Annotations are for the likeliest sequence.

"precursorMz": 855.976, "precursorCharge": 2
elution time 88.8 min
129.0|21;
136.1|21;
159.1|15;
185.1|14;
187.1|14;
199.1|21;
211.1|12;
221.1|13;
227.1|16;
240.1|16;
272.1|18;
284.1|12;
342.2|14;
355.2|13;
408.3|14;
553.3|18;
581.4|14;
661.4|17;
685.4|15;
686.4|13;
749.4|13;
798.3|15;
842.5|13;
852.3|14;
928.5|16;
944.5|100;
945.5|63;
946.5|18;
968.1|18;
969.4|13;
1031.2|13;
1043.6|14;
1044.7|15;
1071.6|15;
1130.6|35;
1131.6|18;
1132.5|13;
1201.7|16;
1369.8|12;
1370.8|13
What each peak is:
- 199.1: a(2)
- 227.1: b(2)
- 272.1: y(2)
- 342.2: b(3)
- 553.3: a(6)
- 581.4: b(6)
- 661.4: y(5)
- 685.4: y(13)++
- 749.4: b(8)-H2O
- 944.5: y(8)
- 945.5: y(8) isotope
- 1043.6: y(9)
- 1130.6: y(10)
- 1131.6: y(10) isotope
- 1201.7: y(11)
- 1369.8: y(13)
- 1370.8: y(13) isotope
First choice: ILDPAASVPSVFIEPR
Estimated probability: 0.99
Modifications: none
Formula: C79H127N19O23
Explained intensity: 55%
Neutral mass: 1709.937 Da

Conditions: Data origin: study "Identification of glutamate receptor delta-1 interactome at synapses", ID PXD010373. The sample was obtained from Mus musculus. Sample details: strain: Swiss; material: brain synaptic membrane fraction; time: postnatal day 15; extract: immunoprecipitation, on-bead tryptic digest. Proteins were cut into peptides with trypsin. Run on Orbitrap Fusion Lumos, fragmented with HCD. Fragment masses are of low resolution, good to about 0.5 m/z.